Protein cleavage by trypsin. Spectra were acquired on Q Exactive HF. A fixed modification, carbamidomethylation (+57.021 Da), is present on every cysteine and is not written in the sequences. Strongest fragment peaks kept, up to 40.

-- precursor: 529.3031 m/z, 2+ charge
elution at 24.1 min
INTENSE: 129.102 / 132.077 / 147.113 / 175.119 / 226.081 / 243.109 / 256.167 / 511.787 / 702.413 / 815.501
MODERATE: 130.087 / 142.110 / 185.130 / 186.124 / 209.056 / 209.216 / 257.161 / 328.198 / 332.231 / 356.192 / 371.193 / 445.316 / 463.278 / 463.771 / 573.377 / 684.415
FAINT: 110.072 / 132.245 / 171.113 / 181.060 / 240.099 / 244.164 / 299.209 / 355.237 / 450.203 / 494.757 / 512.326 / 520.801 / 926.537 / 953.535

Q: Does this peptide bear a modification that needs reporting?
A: No reportable modification.

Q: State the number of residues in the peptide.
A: The peptide has 9 residues.

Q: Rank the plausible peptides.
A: NQIEQLGKK - secure, 99%

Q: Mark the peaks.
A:
129.102  y1-H2O
243.109  b2
815.501  y7
702.413  y6
226.081  b2-NH3
147.113  y1
332.231  y3
463.278  y8-H2O++
328.198  a3
130.087  y1-NH3
573.377  y5
445.316  y4
463.771  y8-NH3++
356.192  b3
684.415  y6-H2O
186.124  int GK
371.193  int QIE
299.209  int LGK
171.113  int LG
926.537  y8-NH3
520.801  p-NH3++

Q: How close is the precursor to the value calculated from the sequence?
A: The m/z should be 529.3037 in theory, so the error is -1.0 ppm.

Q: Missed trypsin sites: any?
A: Cleavage was missed after K8, for a total of 1.

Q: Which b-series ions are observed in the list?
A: b2 and b3.